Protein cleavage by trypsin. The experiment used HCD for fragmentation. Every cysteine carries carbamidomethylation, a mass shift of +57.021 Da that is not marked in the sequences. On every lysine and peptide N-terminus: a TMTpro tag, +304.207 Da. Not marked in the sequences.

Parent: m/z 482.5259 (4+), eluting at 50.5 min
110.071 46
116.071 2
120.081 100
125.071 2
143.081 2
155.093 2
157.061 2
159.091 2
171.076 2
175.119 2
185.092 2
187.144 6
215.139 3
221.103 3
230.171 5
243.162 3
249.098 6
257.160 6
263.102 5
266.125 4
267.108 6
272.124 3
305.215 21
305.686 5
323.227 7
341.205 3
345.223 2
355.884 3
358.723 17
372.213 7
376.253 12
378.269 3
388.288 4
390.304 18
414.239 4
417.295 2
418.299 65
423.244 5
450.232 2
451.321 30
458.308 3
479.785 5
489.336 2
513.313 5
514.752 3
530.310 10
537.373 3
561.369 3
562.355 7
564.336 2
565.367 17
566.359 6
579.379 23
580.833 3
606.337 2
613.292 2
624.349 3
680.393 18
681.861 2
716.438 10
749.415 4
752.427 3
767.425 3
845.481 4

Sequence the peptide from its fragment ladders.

The neutral mass of the precursor (m/z 482.5259, 4+) is 1926.074 Da.

y series read C-terminus first; origin at water plus a proton (19.018):
y1 451.321: +432.303 = K(+304.21)
y2 579.379: +128.058 = Q
y3 716.438: +137.059 = H
y4 845.481: +129.043 = E
MH+ exceeds the last y ion by 1081.60, corresponding to a gap, left open

Stepping through the b ions from the N-terminus, beginning from a proton (1.007):
b1 418.299: +417.292 = L/I with the terminal +304.21
b2 565.367: +147.068 = F
b3 680.393: +115.026 = D
b4 767.425: +87.032 = S

Across the two ladders, b 767.425 to the complement of y 845.481: 315.18 = a gap, left open

These steps get as far as LFDS(315.18 Da)EHQK, leaving the gaps open. L = Leu or Ile.

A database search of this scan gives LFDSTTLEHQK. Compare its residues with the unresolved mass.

- TTL: calculated 315.179, observed 315.18
Its calculated mass is 1926.071 Da, and the precursor gives 1926.074.

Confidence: firm, 99%
What each peak is:
* 451.321 = y1 +K
* 579.379 = y2 +Q
* 716.438 = y3 +H
* 358.723 = y3++
* 845.481 = y4 +E
* 423.244 = y4++
* 479.785 = y5++ +L
* 530.310 = y6++ +T
* 580.833 = y7++ +T
* 624.349 = y8++ +S
* 681.861 = y9++ +D
* 418.299 = b1 +L
* 565.367 = b2 +F
* 680.393 = b3 +D
* 767.425 = b4 +S
* 561.369 = y2-H2O
* 562.355 = y2-NH3
* 414.239 = y4-H2O++
* 749.415 = b4-H2O
* 390.304 = a1
* 537.373 = a2
* 187.144 = TL-CO internal
* 215.139 = TL internal
* 249.098 = EH-H2O internal
* 263.102 = FD internal
* 266.125 = HQ internal
* 267.108 = EH internal
* 110.071 = imm H
* 120.081 = imm F
* 305.215 = tag ion